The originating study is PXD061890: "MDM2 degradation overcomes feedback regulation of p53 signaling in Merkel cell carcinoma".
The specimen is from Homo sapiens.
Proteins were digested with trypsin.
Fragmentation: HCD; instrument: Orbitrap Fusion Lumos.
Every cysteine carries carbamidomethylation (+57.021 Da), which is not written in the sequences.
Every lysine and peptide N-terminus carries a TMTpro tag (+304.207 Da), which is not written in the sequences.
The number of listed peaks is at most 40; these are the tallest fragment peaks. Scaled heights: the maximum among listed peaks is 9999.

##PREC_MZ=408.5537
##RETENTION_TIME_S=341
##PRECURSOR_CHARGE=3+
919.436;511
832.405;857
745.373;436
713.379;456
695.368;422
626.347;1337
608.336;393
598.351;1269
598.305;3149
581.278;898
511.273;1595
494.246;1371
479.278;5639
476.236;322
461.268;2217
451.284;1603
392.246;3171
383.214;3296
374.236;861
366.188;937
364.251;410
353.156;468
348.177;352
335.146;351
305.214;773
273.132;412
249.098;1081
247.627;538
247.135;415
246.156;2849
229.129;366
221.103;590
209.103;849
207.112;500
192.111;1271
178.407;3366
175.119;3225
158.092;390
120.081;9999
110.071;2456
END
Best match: SSFSQHAR - 99%
Formula: C46[13C]7H83N15[15N]2O16
Calculated mass: 1222.6379 Da
Matched intensity: 86%
Bond coverage: 7 of 7
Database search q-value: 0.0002
Species: Homo sapiens
Precursor neutral mass: 1222.639 Da
Order not fixed by the main ion series: none
Peak labels:
- Imm-H, 110.071
- Imm-F, 120.081
- y(1)-NH3, 158.092
- y(1), 175.119
- y(3)²⁺, 192.111
- int(HA), 209.103
- y(2)-NH3, 229.129
- y(2), 246.156
- y(4)-NH3²⁺, 247.627
- whole tag, 305.214
- int(SQH-H2O), 335.146
- int(SQH), 353.156
- a(1), 364.251
- y(3)-NH3, 366.188
- y(3), 383.214
- b(1), 392.246
- a(2), 451.284
- b(2)-H2O, 461.268
- b(2), 479.278
- y(4)-NH3, 494.246
- y(4), 511.273
- y(5)-NH3, 581.278
- y(5), 598.305
- a(3), 598.351
- b(3)-H2O, 608.336
- b(3), 626.347
- b(4)-H2O, 695.368
- b(4), 713.379
- y(6), 745.373
- y(7), 832.405